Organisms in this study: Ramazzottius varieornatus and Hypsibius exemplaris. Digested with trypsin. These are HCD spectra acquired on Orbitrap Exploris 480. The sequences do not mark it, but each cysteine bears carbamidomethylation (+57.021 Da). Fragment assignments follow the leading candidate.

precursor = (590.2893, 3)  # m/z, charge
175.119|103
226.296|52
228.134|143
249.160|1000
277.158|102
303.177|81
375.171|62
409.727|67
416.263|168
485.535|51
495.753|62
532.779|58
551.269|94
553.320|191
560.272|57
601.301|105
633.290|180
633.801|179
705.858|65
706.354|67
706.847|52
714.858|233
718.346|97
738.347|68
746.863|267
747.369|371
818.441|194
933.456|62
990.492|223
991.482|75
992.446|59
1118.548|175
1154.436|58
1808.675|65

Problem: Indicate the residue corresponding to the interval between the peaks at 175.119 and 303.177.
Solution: A difference of 128.058 is observed; it matches glutamine (Q), residue mass 128.059.

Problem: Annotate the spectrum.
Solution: 175.12 (y1); 303.18 (y2); 416.26 (y3); 553.32 (y4); 818.44 (y7); 409.73 (y7(2+)); 933.46 (y8); 990.49 (y9); 495.75 (y9(2+)); 1118.55 (y10); 633.29 (y11(2+)); 718.35 (y13(2+)); 746.86 (y14(2+)); 277.16 (b2); 551.27 (y10-17(2+)); 601.30 (y11-64(2+)); 714.86 (y14-64(2+)); 738.35 (y14-17(2+)); 249.16 (a2); 228.13 (IGG internal); 375.17 (GGIM[Oxidation] internal); 747.37 (y14(2+) 13C)

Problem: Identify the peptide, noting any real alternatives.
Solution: YIGGIM[Oxidation]QGDAGHHIQR (firm)

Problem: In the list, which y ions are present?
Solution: y1, y2, y3, y4, y7, y8, y9, y10, y11, y13 and y14.

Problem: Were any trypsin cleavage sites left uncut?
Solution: None were missed.

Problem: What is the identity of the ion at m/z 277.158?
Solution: m/z 277.158 corresponds to b2, i.e. the first 2 residues (YI), charge 1+.

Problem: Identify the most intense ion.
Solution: m/z 249.160: a2, the first 2 residues (YI), charge 1+, minus CO.